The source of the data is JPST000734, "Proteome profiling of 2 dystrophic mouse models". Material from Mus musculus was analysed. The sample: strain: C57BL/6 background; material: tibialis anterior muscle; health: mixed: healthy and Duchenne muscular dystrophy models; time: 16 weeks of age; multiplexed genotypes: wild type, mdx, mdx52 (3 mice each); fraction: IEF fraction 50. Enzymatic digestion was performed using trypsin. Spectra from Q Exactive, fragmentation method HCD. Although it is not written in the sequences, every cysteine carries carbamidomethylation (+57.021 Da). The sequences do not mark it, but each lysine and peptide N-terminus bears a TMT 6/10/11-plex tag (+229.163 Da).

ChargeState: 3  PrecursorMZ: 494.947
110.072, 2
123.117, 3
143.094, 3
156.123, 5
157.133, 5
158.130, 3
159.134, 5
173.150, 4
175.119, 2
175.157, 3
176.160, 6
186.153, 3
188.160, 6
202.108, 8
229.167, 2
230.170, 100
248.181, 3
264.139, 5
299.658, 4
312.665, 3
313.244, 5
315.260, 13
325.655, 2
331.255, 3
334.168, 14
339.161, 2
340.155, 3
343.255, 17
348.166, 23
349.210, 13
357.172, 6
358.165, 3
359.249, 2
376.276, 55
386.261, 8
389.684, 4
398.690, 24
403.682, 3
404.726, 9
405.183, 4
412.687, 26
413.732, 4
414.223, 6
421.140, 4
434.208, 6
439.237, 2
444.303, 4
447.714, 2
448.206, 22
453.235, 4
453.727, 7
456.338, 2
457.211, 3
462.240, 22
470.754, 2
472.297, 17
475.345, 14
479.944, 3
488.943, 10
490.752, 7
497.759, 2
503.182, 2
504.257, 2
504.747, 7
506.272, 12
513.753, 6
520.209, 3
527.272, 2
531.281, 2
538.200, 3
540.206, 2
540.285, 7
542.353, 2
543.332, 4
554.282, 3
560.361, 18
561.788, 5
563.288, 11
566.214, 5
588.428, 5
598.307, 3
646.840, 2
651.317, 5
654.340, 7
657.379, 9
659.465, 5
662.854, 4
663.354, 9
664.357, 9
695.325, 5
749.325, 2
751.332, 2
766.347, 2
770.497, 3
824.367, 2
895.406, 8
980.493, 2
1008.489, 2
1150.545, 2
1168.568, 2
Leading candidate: IEANEALVK plus a calcium ion in place of two protons (+37.947 Da), site not determined [0.90]
Protein: ATP synthase F(1) complex subunit delta, mitochondrial (Atp5f1d, Q9D3D9); Species: Mus musculus
Interpreted peaks: 376.276 (y1) | 475.345 (y2) | 588.428 (y3) | 659.465 (y4) | 413.732 (y5++) | 470.754 (y6++) | 506.272 (y7++) | 343.255 (b1) | 472.297 (b2) | 543.332 (b3) | 657.379 (b4) | 824.367 (b5) | 895.406 (b6) | 1008.489 (b7) | 359.249 (y1-NH3) | 404.726 (y5-H2O++) | 462.240 (y6-NH3++) | 497.759 (y7-NH3++) | 561.788 (y8-H2O++) | 315.260 (a1) | 444.303 (a2) | 980.493 (a7) | 488.943 (precursor-H2O+++) | 230.170 (whole tag)